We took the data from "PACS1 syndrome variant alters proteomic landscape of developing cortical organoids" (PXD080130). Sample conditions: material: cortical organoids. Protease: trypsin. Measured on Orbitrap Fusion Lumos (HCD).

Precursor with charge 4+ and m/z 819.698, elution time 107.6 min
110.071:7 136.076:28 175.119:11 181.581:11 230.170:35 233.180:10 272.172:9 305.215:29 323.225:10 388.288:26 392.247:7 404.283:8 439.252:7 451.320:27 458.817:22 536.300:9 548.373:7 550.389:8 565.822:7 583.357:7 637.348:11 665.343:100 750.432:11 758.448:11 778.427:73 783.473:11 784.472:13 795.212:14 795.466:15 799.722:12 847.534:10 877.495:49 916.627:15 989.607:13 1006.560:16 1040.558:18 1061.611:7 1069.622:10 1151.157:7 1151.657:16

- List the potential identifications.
  [TMTpro]-SSGEIVYC[Carbamidomethyl]GQVFEK[TMTpro]S[Phospho]PLRVK[TMTpro] (confident)

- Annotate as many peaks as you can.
  imm Y = 136.076 | whole tag = 305.215 | b1 = 392.247 | y1 = 451.320 | y5 2+ = 458.817 | b3 = 536.300 | y2 = 550.389 | a4 = 637.348 | b4 = 665.343 | a5 = 750.432 | b5 = 778.427 | y9-H3PO4 2+ = 847.534 | b6 = 877.495 | y5 = 916.627 | y12-H3PO4 2+ = 989.607 | b7 = 1040.558 | y13-H3PO4 2+ = 1069.622 | y14-H3PO4 2+ = 1151.157 | y14-H3PO4 2+ isotope = 1151.657

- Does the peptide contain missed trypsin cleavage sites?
  2 (after K14 and R18).

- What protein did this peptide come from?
  Large ribosomal subunit protein eL20 (RPL18A, Q02543), residues 57 to 76.